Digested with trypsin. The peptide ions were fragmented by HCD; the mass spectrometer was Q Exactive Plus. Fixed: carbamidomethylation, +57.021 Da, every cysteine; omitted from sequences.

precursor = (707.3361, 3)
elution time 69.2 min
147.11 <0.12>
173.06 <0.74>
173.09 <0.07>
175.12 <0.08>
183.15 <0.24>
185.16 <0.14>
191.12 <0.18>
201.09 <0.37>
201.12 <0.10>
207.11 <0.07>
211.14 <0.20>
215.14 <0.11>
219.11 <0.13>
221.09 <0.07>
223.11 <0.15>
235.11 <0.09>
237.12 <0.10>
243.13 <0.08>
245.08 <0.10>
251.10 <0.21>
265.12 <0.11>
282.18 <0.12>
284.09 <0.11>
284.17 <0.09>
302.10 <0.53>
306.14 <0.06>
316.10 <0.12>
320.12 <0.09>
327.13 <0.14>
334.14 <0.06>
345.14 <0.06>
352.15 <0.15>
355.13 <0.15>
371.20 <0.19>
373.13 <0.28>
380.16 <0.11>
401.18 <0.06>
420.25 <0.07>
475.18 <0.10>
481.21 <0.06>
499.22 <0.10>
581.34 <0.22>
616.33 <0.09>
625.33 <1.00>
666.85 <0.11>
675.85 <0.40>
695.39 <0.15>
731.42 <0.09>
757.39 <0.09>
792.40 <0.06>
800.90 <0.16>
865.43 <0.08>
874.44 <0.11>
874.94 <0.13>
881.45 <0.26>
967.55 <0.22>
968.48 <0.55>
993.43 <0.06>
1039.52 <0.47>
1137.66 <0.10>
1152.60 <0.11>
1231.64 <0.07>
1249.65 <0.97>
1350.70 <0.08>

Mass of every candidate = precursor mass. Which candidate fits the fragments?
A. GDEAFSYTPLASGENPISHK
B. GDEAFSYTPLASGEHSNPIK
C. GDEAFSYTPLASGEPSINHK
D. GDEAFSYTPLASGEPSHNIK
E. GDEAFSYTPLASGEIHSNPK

Select A (GDEAFSYTPLASGENPISHK).

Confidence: 0.99
Annotated peaks:
147.11,y_1
173.06,b_2
173.09,internal EA-CO
183.15,internal PL-CO
191.12,internal AF-CO
201.09,internal EA
201.12,internal IS
207.11,internal FS-CO
211.14,internal PL
219.11,internal AF
223.11,internal SY-CO
235.11,internal FS
237.12,internal YT-CO
245.08,internal DE
251.10,internal SY
265.12,internal YT
282.18,internal PLA
284.09,b_3-H2O
284.17,y_2
302.10,b_3
306.14,internal AFS
334.14,internal SYT-H2O
345.14,a_4
352.15,internal SYT
355.13,b_4-H2O
371.20,y_3
373.13,b_4
499.22,internal FSYT
581.34,y_5
616.33,y_12-H2O^2
625.33,y_12^2
666.85,y_13-H2O^2
675.85,y_13^2
695.39,y_6
757.39,y_14^2
800.90,y_15^2
865.43,y_16-H2O^2
874.44,y_16^2
874.94,y_16^2 iso1
881.45,y_8
968.48,y_9
1039.52,y_10
1152.60,y_11
1231.64,y_12-H2O
1249.65,y_12
1350.70,y_13